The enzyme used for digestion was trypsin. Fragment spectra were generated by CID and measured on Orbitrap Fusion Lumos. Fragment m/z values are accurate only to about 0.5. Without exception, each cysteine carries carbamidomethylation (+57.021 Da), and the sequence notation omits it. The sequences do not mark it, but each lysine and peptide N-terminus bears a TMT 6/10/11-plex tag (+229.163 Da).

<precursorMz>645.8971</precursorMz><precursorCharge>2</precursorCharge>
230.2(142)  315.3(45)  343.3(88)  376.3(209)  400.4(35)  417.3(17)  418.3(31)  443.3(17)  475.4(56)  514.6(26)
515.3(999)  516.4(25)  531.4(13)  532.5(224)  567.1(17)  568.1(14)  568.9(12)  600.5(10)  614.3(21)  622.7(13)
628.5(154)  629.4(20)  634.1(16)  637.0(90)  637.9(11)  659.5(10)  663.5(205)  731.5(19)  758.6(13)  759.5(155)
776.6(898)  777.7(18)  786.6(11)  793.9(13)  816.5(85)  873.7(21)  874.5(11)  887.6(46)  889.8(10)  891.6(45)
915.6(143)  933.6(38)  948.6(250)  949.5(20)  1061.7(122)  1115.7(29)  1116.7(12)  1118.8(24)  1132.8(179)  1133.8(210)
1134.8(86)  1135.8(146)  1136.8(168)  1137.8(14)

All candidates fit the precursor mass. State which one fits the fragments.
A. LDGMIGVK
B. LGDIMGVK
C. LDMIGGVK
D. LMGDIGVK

Selected: B, LGDIMGVK.

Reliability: near certain, 99%
Peak assignments: 376.3 y1, 475.4 y2, 532.5 y3, 663.5 y4, 776.6 y5, 891.6 y6, 948.6 y7, 343.3 b1, 400.4 b2, 515.3 b3, 628.5 b4, 759.5 b5, 816.5 b6, 915.6 b7, 873.7 y6-18, 315.3 a1, 887.6 a7, 637.0 parent-18^2+, 516.4 b3 M+1, 629.4 b4 M+1, 777.7 y5 M+1, 949.5 y7 M+1